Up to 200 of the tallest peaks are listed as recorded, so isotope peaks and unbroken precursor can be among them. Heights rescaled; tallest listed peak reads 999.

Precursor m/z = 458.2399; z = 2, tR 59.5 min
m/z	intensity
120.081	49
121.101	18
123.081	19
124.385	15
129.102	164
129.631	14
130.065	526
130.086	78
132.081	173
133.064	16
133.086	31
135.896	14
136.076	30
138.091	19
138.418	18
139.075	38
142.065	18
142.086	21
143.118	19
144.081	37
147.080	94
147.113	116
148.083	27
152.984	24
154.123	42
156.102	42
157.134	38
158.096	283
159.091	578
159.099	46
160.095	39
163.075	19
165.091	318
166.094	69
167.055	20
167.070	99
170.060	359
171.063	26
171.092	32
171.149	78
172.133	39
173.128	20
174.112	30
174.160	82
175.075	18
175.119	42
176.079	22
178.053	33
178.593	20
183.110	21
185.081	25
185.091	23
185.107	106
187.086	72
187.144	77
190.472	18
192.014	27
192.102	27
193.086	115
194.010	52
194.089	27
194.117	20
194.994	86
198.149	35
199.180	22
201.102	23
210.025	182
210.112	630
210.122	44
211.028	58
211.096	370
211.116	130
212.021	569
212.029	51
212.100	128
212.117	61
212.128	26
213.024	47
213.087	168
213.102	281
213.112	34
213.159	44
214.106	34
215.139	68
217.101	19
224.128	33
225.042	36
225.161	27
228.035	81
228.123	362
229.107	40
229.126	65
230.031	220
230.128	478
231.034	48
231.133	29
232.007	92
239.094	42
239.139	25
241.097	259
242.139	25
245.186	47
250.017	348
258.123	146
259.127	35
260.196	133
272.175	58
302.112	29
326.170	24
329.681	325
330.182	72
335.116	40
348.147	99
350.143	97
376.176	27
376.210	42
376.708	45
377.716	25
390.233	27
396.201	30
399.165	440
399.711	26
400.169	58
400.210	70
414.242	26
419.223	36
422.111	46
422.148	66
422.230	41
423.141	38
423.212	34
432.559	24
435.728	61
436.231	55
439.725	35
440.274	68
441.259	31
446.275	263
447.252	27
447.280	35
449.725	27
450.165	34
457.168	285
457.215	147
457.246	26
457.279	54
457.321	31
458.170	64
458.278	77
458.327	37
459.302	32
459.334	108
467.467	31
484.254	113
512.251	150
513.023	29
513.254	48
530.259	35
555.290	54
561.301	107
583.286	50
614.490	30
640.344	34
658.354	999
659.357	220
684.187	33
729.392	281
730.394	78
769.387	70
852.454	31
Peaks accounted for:
129.10: y1-18
130.09: y1-17
147.11: y1
159.09: Imm-W
160.10: Imm-W 13C
230.13: a2
231.13: a2 13C
258.12: b2
259.13: b2 13C
260.20: y2
329.68: y5(2+)
330.18: y5(2+) 13C
399.17: internal PDW
400.17: internal PDW 13C
446.28: y3
447.28: y3 13C
449.73: prec-17(2+)
512.25: internal PDWL
513.25: internal PDWL 13C
561.30: y4
640.34: y5-18
658.35: y5
659.36: y5 13C
729.39: y6
730.39: y6 13C
Ranking:
- WAPDWLK	0.99
Mods: none | Monoisotopic mass: 914.4650 Da | Precursor error: +0.2 ppm | Matched intensity: 31% | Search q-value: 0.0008 | Precursor neutral mass: 914.465 Da

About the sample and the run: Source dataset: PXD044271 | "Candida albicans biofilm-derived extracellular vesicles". Organism(s): Candida albicans. Proteomic identification of proteins carried by extracellular vesicles isolated from 48-h biofilms of Candida albicans, used to study the vesicles' roles in caspofungin tolerance, biofilm detachment and proteolytic activity. The deposited run covers vesicles from strain SC5314. Protein digestion was performed with trypsin. Tandem mass spectra were obtained on Q Exactive HF.